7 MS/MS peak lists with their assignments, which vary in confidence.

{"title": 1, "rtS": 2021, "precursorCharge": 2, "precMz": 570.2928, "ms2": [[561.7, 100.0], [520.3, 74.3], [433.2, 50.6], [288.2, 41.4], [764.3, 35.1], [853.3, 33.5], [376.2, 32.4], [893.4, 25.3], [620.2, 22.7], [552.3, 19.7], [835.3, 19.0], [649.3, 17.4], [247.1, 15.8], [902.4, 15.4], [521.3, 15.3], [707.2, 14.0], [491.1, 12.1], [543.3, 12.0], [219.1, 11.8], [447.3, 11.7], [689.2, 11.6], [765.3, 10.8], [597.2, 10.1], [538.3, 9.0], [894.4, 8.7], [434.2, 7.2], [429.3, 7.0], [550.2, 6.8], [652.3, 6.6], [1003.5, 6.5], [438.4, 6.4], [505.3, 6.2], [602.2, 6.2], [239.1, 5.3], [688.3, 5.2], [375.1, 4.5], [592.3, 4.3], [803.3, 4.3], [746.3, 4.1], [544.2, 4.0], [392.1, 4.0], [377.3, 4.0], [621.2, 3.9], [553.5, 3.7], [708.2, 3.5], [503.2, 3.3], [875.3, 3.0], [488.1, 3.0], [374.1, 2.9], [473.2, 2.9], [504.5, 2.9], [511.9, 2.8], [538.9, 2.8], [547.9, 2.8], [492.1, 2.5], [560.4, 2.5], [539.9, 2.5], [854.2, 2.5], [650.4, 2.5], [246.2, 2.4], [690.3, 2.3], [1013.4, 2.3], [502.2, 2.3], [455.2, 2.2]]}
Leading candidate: VFEDESGK[TMT6plex] [near certain]
Modifications: a TMT 6/10/11-plex tag on K8
Formula: C47[13C]4H79N10[15N]O18
Error: +0.1 ppm
Cleavages seen: 6 of 7
Observed mass: 1138.571 Da
Fragment assignments: 376.2 y1, 433.2 y2, 520.3 y3, 649.3 y4, 764.3 y5, 893.4 y6, 447.3 y6^2+, 247.1 b2, 491.1 b4, 620.2 b5, 707.2 b6, 502.2 y3-18, 503.2 y3-17, 875.3 y6-18, 473.2 b4-18, 602.2 b5-18, 689.2 b6-18, 219.1 a2, 592.3 a5, 561.7 precursor-18^2+, 377.3 y1 isotope, 434.2 y2 isotope, 492.1 b4 isotope, 521.3 y3 isotope, 621.2 b5 isotope, 650.4 y4 isotope, 690.3 b6-18 isotope, 708.2 b6 isotope, 765.3 y5 isotope, 894.4 y6 isotope

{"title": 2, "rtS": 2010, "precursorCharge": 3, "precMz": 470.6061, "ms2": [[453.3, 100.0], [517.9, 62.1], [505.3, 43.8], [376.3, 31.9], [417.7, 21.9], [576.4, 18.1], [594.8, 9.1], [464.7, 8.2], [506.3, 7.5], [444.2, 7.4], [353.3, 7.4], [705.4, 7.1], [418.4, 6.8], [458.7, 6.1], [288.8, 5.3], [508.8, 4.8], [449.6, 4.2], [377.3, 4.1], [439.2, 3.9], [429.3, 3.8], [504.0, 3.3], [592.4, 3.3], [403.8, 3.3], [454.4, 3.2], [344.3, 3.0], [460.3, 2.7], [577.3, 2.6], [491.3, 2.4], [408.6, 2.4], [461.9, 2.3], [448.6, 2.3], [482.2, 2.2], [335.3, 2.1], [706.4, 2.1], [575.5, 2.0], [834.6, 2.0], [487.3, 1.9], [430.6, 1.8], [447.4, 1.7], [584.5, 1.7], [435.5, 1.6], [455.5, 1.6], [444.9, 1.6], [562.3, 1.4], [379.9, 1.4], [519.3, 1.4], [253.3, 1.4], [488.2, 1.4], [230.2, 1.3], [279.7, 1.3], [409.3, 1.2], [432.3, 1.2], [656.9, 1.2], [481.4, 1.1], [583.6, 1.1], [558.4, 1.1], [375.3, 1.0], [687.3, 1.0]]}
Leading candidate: K[TMT6plex]AFEEAEK[TMT6plex] [toss-up] / [TMT6plex]-KAFEEAEK[TMT6plex] [toss-up]
Same sequence; the site is what is uncertain.
Observed mass: 1408.796 Da
Fragment assignments under the best match: 376.3 y1, 505.3 y2, 491.3 y6^2+, 429.3 b2, 453.3 b6^2+, 517.9 b7^2+, 508.8 b7-18^2+, 417.7 y5^2+ or b5^2+, 576.4 y3 or b3, 464.7 precursor-18^3+, 377.3 y1 isotope, 506.3 y2 isotope

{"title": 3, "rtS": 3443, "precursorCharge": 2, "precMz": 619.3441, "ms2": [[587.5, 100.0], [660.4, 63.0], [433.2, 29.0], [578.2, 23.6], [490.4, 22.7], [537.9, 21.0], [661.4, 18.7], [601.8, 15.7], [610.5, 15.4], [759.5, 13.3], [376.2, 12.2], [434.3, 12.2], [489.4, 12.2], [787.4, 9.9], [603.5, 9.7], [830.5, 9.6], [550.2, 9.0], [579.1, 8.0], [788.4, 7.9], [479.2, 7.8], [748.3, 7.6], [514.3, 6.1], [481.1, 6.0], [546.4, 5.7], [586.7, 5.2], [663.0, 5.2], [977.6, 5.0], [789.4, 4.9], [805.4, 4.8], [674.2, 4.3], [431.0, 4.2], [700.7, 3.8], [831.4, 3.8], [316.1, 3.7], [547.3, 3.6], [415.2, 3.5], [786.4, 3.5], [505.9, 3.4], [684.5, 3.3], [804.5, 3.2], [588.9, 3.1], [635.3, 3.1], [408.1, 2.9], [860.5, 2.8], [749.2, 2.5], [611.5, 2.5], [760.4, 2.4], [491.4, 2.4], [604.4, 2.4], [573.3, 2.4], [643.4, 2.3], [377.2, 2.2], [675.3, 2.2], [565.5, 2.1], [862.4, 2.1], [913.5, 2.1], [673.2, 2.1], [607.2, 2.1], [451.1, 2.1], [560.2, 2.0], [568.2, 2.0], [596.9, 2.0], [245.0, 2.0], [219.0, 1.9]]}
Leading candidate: YPM[Oxidation]AVGLNK[TMT6plex] [near certain]
Modifications: oxidation on M3 and a TMT 6/10/11-plex tag on K9
Formula: C53[13C]4H93N12[15N]O15S
Error: -0.2 ppm
Cleavages seen: 8 of 8
Observed mass: 1236.674 Da
Fragment assignments: 376.2 y1, 490.4 y2, 603.5 y3, 660.4 y4, 759.5 y5, 830.5 y6, 977.6 y7, 489.4 y7^2+, 537.9 y8^2+, 408.1 b3, 479.2 b4, 578.2 b5, 635.3 b6, 748.3 b7, 862.4 b8, 643.4 y4-17, 560.2 b5-18, 451.1 a4, 550.2 a5, 610.5 precursor-18^2+, 377.2 y1 isotope, 491.4 y2 isotope, 579.1 b5 isotope, 604.4 y3 isotope, 661.4 y4 isotope, 749.2 b7 isotope, 760.4 y5 isotope, 831.4 y6 isotope

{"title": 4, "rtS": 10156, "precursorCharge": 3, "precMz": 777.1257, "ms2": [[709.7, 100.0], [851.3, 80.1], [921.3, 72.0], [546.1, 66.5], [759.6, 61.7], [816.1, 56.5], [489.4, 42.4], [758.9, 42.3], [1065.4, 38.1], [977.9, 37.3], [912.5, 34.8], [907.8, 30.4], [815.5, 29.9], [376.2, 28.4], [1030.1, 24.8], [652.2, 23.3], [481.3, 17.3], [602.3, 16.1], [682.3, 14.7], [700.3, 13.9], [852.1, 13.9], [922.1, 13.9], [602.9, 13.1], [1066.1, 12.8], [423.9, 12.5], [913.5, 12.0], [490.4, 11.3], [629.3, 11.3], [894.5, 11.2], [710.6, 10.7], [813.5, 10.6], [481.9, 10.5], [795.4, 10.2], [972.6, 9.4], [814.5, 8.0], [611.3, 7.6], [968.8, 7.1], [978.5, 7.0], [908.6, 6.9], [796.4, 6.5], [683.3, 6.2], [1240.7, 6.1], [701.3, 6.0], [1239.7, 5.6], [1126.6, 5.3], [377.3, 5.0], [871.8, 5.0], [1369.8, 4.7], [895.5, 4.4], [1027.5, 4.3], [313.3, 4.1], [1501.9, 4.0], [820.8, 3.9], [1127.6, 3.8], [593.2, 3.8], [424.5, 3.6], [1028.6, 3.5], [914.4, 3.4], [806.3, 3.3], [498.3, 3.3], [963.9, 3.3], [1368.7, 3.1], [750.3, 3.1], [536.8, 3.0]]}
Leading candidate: SLADELALVDVLEDK[TMT6plex]LK[TMT6plex] [near certain]
Modifications: a TMT 6/10/11-plex tag on K15 and a TMT 6/10/11-plex tag on K17
Formula: C99[13C]8H183N21[15N]2O33
Error: -0.2 ppm
Cleavages seen: 14 of 16
Observed mass: 2328.355 Da
Fragment assignments: 376.2 y1, 489.4 y2, 423.9 y3^2+, 481.3 y4^2+, 546.1 y5^2+, 602.3 y6^2+, 652.2 y7^2+, 709.7 y8^2+, 758.9 y9^2+, 815.5 y10^2+, 851.3 y11^2+, 907.8 y12^2+, 1030.1 y14^2+, 1065.4 y15^2+, 629.3 b6, 700.3 b7, 813.5 b8, 912.5 b9, 1027.5 b10, 1126.6 b11, 1239.7 b12, 1368.7 b13, 921.3 b15^2+, 977.9 b16^2+, 498.3 b5-18, 682.3 b7-18, 795.4 b8-18, 894.5 b9-18, 377.3 y1 isotope, 490.4 y2 isotope, 683.3 b7-18 isotope, 701.3 b7 isotope, 796.4 b8-18 isotope, 895.5 b9-18 isotope, 913.5 b9 isotope, 1028.6 b10 isotope, 1127.6 b11 isotope

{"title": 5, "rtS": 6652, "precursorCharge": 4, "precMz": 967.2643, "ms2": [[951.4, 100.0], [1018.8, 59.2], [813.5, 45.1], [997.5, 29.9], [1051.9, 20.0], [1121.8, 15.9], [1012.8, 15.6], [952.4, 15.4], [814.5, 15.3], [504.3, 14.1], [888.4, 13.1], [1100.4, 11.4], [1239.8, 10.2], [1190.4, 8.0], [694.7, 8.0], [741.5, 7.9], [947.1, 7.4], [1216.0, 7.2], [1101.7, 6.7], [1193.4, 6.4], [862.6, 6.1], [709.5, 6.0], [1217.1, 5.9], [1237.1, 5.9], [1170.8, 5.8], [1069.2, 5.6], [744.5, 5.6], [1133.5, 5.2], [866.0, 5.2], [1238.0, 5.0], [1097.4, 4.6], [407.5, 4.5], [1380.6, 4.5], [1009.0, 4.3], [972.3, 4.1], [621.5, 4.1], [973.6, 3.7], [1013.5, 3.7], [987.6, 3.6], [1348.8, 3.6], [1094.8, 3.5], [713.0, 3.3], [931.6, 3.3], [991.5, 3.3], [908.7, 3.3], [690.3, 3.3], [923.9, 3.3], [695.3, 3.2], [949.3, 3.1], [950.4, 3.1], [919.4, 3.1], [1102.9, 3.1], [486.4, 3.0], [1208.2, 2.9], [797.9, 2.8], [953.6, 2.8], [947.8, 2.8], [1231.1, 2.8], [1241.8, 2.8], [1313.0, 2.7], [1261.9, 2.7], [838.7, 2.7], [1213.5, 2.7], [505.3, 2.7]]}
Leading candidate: [TMT6plex]-AMEEM[Oxidation]N[Deamidated]GK[TMT6plex]DLEGENIEIVFAK[TMT6plex]PPDQK[TMT6plex] [likely] / [TMT6plex]-AM[Oxidation]EEMN[Deamidated]GK[TMT6plex]DLEGENIEIVFAK[TMT6plex]PPDQK[TMT6plex] [long shot]
Same sequence; the site is what is uncertain.
Observed mass: 3865.028 Da
Fragment assignments under the best match: 504.3 y2, 813.5 y5, 1170.8 y6, 1193.4 y17^2+, 690.3 b4, 1012.8 b14^2+, 1069.2 b15^2+, 1133.5 b16^2+, 1190.4 b17^2+, 1239.8 b18^2+, 1018.8 b21^3+, 1121.8 b24^3+, 486.4 y2-18, 991.5 b7-18, 505.3 y2 isotope, 814.5 y5 isotope

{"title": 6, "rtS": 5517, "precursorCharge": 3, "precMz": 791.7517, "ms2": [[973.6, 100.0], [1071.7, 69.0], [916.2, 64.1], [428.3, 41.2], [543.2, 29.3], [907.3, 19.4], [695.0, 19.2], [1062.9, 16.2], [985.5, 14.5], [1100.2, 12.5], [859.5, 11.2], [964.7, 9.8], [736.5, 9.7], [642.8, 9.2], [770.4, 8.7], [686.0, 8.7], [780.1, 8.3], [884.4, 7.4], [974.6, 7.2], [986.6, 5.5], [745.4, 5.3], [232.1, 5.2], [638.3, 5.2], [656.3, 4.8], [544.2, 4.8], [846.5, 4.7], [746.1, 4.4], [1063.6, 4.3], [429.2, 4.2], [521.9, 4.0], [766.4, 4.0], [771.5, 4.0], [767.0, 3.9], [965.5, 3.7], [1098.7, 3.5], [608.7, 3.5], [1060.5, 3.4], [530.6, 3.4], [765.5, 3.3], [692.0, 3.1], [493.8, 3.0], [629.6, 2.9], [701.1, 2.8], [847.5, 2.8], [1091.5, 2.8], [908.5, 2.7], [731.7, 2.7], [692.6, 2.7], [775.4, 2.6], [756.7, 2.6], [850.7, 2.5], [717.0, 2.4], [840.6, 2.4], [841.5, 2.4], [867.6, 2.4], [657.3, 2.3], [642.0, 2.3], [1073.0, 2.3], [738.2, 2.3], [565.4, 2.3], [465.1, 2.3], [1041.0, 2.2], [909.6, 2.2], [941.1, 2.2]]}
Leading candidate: K[TMT6plex]AC[Carbamidomethyl]ADATLSQITNNIDPVGR [likely] / [TMT6plex]-KAC[Carbamidomethyl]ADATLSQITNNIDPVGR [long shot]
Same sequence; the site is what is uncertain.
Observed mass: 2372.233 Da
Fragment assignments under the best match: 232.1 y2, 428.3 y4, 543.2 y5, 656.3 y6, 770.4 y7, 884.4 y8, 985.5 y9, 1098.7 y10, 775.4 b5, 846.5 b6, 1060.5 b8, 695.0 b11^2+, 745.4 b12^2+, 859.5 b14^2+, 916.2 b15^2+, 973.6 b16^2+, 1071.7 b18^2+, 1100.2 b19^2+, 686.0 b11-18^2+, 736.5 b12-18^2+, 907.3 b15-18^2+ or b15-17^2+, 964.7 b16-18^2+ or y18-17^2+, 1062.9 b18-18^2+ or b18-17^2+, 544.2 y5 isotope, 771.5 y7 isotope, 847.5 b6 isotope, 986.6 y9 isotope

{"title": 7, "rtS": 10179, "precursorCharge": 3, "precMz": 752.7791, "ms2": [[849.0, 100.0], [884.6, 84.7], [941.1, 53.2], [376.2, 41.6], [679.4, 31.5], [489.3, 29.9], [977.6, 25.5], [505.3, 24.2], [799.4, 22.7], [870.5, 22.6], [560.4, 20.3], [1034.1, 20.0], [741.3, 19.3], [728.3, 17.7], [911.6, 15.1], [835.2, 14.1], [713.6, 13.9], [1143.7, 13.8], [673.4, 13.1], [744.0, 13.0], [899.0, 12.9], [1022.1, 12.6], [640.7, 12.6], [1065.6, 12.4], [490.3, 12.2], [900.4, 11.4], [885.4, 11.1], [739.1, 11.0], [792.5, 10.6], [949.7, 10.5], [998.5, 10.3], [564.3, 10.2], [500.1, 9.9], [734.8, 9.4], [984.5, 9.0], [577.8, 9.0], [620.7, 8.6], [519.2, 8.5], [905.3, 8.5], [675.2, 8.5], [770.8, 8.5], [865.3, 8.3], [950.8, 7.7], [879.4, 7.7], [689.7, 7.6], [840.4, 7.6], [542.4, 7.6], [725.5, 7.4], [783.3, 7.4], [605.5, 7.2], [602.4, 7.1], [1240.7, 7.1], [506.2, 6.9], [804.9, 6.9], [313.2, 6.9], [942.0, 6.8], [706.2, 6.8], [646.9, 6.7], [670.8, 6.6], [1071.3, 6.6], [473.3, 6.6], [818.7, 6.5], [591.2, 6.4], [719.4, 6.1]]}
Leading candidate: [TMT6plex]-N[Deamidated]VQALEIELQSQLALK[TMT6plex] [likely] / [TMT6plex]-NVQ[Deamidated]ALEIELQSQLALK[TMT6plex] [long shot]
Same sequence; the site is what is uncertain.
Observed mass: 2255.315 Da
Fragment assignments under the best match: 376.2 y1, 489.3 y2, 560.4 y3, 673.4 y4, 998.5 b7, 564.3 b8^2+, 792.5 b12^2+, 849.0 b13^2+, 884.6 b14^2+, 941.1 b15^2+, 542.4 y3-18, 870.5 y6-18, 719.4 b11-18^2+, 728.3 b11^2+ or a5, 490.3 y2 isotope

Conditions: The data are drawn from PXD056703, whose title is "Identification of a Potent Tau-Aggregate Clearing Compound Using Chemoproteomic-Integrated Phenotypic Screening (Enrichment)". The sample material stems from Homo sapiens. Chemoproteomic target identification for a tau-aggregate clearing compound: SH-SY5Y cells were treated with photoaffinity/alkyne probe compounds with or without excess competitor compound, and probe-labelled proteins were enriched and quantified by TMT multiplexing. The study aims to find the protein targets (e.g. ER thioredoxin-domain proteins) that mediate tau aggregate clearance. Recorded for this sample: strain: SH-SY5Y; material: cell lysate; extract: streptavidin enrichment of probe-labelled proteins. Proteins were proteolysed with trypsin. Spectra were recorded on Orbitrap Fusion Lumos using CID fragmentation. Fragment tolerance: 0.5 m/z.